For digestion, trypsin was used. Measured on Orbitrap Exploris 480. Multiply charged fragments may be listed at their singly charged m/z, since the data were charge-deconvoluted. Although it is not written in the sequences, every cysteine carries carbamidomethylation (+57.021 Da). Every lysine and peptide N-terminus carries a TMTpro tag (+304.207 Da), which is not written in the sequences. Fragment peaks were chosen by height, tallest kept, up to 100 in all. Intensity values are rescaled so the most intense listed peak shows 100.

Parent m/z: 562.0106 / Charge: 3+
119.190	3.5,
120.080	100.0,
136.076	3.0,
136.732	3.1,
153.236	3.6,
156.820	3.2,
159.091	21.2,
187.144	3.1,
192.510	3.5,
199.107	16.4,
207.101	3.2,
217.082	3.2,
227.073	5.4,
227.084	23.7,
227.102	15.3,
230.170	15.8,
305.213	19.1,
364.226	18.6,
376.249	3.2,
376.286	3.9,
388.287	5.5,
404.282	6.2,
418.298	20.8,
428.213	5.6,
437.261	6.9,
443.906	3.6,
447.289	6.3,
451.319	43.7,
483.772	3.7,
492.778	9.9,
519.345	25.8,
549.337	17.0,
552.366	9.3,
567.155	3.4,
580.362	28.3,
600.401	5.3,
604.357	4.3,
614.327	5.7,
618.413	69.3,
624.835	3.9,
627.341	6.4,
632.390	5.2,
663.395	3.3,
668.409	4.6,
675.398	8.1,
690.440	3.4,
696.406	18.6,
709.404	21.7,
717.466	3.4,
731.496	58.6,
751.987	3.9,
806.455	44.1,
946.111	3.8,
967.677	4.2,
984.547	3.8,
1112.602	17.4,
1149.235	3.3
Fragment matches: {"imm F": 120.08, "b(3)": 618.41, "b(4)": 731.50, "y(4)": 806.46, "y(1)": 451.32, "y(2)": 580.36, "b(2)": 519.35, "y(3)": 709.40, "b(1)": 418.30, "cleaved tag": 305.21, "int. PE-CO": 199.11, "int. PE": 227.10, "b(3)-H2O": 600.40}
Top hit: ITVLFPEEK
Certainty: 99%
Also possible: none in contention
Monoisotopic mass: 1683.0104 Da
Error: -0.3 ppm
Bond coverage: 8 of 8
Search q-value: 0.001
Precursor neutral mass: 1683.010 Da